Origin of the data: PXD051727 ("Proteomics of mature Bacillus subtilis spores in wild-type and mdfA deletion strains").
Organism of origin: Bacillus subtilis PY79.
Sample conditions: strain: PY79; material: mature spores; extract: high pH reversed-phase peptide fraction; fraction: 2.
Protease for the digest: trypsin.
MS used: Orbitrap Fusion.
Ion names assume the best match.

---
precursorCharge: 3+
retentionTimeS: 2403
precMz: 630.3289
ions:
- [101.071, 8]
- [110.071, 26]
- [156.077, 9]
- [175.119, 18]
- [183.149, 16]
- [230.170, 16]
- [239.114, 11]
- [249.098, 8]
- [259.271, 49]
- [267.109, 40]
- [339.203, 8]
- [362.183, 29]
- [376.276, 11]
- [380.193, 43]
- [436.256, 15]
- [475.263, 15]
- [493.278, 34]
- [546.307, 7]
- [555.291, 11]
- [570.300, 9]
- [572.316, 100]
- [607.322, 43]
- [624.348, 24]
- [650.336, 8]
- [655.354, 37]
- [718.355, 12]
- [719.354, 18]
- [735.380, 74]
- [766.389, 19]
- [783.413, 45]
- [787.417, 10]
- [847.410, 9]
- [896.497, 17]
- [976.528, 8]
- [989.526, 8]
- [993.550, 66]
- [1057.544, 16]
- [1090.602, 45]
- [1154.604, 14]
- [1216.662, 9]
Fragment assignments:
175.119 y1
475.263 y5
572.316 y6
719.354 y7
847.410 y8
1057.544 y10
1154.604 y11
267.109 b2
380.193 b3
493.278 b4
607.322 b5
735.380 b6
555.291 y6-NH3
655.354 y7-CH4SO
783.413 y8-CH4SO
896.497 y9-CH4SO
993.550 y10-CH4SO
1090.602 y11-CH4SO
249.098 b2-H2O
362.183 b3-H2O
718.355 b6-NH3
650.336 b11-H2O 2+
239.114 a2
339.203 int PIQ
436.256 int QPPI
101.071 imm Q
110.071 imm H
Putative peptide: HELLNQPPIQM[Oxidation]PGGSVR, 99%
PTMs: oxidation on M11
Formula: C81H133N25O25S
Precursor mass error: +1.2 ppm
Explained intensity: 80%
Bond coverage: 11 of 16
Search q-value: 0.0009
Measured neutral mass: 1887.965 Da
Order not shown by the fragments: H1-E2, P8-I9, G13-V16